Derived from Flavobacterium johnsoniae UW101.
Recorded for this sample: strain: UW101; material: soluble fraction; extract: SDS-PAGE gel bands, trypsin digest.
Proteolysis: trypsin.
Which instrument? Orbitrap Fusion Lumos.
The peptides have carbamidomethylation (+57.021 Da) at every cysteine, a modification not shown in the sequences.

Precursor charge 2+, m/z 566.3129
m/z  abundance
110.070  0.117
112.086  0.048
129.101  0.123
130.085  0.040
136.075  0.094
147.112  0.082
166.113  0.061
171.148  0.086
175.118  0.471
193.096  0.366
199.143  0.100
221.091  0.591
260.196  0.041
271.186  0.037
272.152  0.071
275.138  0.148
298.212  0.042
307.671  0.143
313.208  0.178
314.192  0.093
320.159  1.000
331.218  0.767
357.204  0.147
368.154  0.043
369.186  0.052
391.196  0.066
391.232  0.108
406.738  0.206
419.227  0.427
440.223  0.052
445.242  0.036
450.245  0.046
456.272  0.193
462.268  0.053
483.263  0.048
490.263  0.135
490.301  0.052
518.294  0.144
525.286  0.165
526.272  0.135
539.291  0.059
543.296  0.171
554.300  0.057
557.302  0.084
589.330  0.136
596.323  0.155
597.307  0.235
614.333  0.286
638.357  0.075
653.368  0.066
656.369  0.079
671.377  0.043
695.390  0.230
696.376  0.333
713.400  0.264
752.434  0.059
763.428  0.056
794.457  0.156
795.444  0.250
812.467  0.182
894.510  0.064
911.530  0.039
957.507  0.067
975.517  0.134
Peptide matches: {"GYVVVAPN(+0.98)RR": "near certain"}
Molecular formula: C50H82N16O14 | Theoretical neutral mass: 1130.6196 Da | Intensity explained: 76% | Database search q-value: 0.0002 | Measured neutral mass: 1130.611 Da | Order taken from the database: G1-Y2, P7-N8
Marked peaks: y1 = 175.118 | y2 = 331.218 | y4 = 543.296 | y5 = 614.333 | y5++ = 307.671 | y6 = 713.400 | y6++ = 357.204 | y7 = 812.467 | y7++ = 406.738 | y8 = 911.530 | y8++ = 456.272 | b2 = 221.091 | b3 = 320.159 | b4 = 419.227 | b5 = 518.294 | b6 = 589.330 | b9 = 957.507 | y2-H2O = 313.208 | y2-NH3 = 314.192 | y4-H2O = 525.286 | y4-NH3 = 526.272 | y5-NH3 = 597.307 | y6-NH3 = 696.376 | y7-NH3 = 795.444 | y8-NH3 = 894.510 | a2 = 193.096 | a4 = 391.232 | a5 = 490.301 | internal-VV-CO = 171.148 | internal-VV = 199.143 | internal-VVV = 298.212 | internal-PN(+0.98)R = 369.186 | internal-APN(+0.98)R = 440.223 | immonium R-NH3 = 112.086 | immonium Y = 136.075